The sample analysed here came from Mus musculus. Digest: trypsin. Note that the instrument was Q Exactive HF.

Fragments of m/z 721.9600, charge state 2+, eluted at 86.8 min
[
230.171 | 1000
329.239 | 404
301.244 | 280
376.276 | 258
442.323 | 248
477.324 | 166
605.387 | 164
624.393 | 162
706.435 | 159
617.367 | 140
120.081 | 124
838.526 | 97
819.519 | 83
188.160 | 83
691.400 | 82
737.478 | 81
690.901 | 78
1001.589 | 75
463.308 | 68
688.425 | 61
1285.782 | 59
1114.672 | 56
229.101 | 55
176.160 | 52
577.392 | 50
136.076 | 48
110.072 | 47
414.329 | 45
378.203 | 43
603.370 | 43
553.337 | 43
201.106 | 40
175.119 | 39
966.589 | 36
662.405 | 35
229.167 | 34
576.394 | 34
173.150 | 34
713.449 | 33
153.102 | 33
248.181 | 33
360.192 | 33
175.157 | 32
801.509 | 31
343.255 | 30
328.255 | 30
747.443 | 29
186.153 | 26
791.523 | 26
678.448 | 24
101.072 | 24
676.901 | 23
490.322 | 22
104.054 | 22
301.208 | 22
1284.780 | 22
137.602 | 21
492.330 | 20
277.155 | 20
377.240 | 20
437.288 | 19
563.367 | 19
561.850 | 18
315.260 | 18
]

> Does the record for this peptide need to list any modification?
Affirmative: a TMT 6/10/11-plex tag on the N-terminus and a TMT 6/10/11-plex tag on K8.

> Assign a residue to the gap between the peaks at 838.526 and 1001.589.
The two peaks differ by 163.063; this matches tyrosine (Y), residue mass 163.063.

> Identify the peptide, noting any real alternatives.
- [+229.1629]-VLYTLFTK[+229.1629] (99%)

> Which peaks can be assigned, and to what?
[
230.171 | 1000 cleaved tag
329.239 | 404 b1+
301.244 | 280 a1+
376.276 | 258 y1+
442.323 | 248 b2+
477.324 | 166 y2+
605.387 | 164 b3+
624.393 | 162 y3+
706.435 | 159 b4+
617.367 | 140 ?
120.081 | 124 imm. F
838.526 | 97 y5+
819.519 | 83 b5+
188.160 | 83 ?
691.400 | 82 ?
737.478 | 81 y4+
690.901 | 78 ?
1001.589 | 75 y6+
463.308 | 68 ?
688.425 | 61 b4-H2O+
1285.782 | 59 ?
1114.672 | 56 y7+
229.101 | 55 ?
176.160 | 52 ?
577.392 | 50 a3+
136.076 | 48 imm. Y
110.072 | 47 ?
414.329 | 45 a2+
378.203 | 43 LYT internal
603.370 | 43 ?
553.337 | 43 ?
201.106 | 40 ?
175.119 | 39 ?
966.589 | 36 b6+
662.405 | 35 ?
229.167 | 34 ?
576.394 | 34 ?
173.150 | 34 ?
713.449 | 33 precursor-NH3++
153.102 | 33 ?
248.181 | 33 ?
360.192 | 33 LYT-H2O internal
175.157 | 32 ?
801.509 | 31 b5-H2O+
343.255 | 30 ?
328.255 | 30 ?
747.443 | 29 ?
186.153 | 26 ?
791.523 | 26 a5+
678.448 | 24 ?
101.072 | 24 ?
676.901 | 23 ?
490.322 | 22 ?
104.054 | 22 ?
301.208 | 22 ?
1284.780 | 22 ?
137.602 | 21 ?
492.330 | 20 ?
277.155 | 20 LY internal
377.240 | 20 ?
437.288 | 19 ?
563.367 | 19 ?
561.850 | 18 ?
315.260 | 18 ?
]

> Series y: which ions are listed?
y1, y2, y3, y4, y5, y6 and y7.

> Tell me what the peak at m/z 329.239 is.
For m/z 329.239, the assignment is b1+: the first residue (V), charge 1+.

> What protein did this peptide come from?
Beta-parvin (Parvb, Q9ES46), residues 353 to 360.

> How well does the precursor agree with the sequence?
Calculated m/z 721.9548 implies an error of +7.2 ppm.